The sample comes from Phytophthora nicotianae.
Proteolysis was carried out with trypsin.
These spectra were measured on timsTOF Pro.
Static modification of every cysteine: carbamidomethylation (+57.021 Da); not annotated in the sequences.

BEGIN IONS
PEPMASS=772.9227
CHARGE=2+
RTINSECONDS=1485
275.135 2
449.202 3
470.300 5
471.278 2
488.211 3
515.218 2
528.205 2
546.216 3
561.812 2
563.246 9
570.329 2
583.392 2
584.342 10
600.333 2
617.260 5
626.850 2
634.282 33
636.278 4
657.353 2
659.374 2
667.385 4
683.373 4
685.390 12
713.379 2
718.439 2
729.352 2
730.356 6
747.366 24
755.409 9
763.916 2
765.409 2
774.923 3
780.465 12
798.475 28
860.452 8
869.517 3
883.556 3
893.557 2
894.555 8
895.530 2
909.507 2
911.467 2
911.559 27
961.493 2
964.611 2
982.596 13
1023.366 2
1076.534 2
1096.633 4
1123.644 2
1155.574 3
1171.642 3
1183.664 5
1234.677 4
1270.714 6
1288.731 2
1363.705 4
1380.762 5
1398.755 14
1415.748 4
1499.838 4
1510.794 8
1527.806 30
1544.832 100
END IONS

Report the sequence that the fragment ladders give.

The precursor's neutral mass is 1543.831 Da, given m/z 772.9227 and charge 2+.

Reading the y ions from the C-terminus, with water plus a proton (19.018) as the start:
y2 275.135: +256.117 = possibly Q + Q
y4 449.202: +174.067 = possibly S + S
y5 563.246: +114.044 = N
y6 634.282: +71.036 = A
y7 747.366: +113.084 = L/I
y8 860.452: +113.086 = L/I
y9 961.493: +101.041 = T
Whole peptide (MH+) minus the last y ion: 583.35 = a gap of unknown composition

b series (read from the N-terminus; start 1.007, a proton):
b 470.300: +469.293 = a gap of unknown composition
b 584.342: +114.042 = N
b 685.390: +101.048 = T
b 798.475: +113.085 = L/I
b 911.559: +113.084 = L/I
b 982.596: +71.037 = A
b 1096.633: +114.037 = N
b 1183.664: +87.031 = S
b 1270.714: +87.050 = S
b 1398.755: +128.041 = Q
Mass difference, last b ion to MH+ minus H2O: 128.07 = Q

Partial sequence: (469.293 Da)NTLLANSSQQ. L = Leu or Ile.

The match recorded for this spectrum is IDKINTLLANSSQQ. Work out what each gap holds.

IDKI accounts for the 469.293 gap (calc. 469.290).
The peptide's calculated mass is 1543.821 Da.

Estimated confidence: 0.99
Annotated peaks:
y2	275.14
y4	449.20
y5	563.25
y6	634.28
y7	747.37
y8	860.45
y9	961.49
b4	470.30
b5	584.34
b6	685.39
b7	798.48
b8	911.56
b9	982.60
b10	1096.63
b11	1183.66
b12	1270.71
b13	1398.76
y5-NH3	546.22
y6-NH3	617.26
y7-H2O	729.35
b6-H2O	667.39
b7-H2O	780.47
b8-H2O	893.56
b12-H2O++	626.85
b13-H2O	1380.76
p-H2O++	763.92
p	1544.83